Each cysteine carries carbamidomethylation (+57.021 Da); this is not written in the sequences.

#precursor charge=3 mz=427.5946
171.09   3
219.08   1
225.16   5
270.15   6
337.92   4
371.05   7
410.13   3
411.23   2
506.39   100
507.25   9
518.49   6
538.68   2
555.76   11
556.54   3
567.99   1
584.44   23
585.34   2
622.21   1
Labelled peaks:
506.39	y8++
337.92	y8+++
555.76	y9++
371.05	y9+++
584.44	y10++
171.09	b2+
Candidates, best first: {"LGVPVREELLR": "90%"}
Theoretical neutral mass: 1279.7612 Da | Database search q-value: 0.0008

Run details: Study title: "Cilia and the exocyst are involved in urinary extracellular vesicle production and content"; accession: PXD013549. This sample is of Canis lupus familiaris origin. The sample: strain: MDCK; material: extracellular vesicles from conditioned medium; medium: MEM with 5% exosome-depleted FBS; extract: ultracentrifugation pellet, tryptic digest. The protein sample was treated with trypsin for digestion. MS instrument: LTQ Orbitrap Elite. MS2 resolution: low (0.5 m/z tolerance).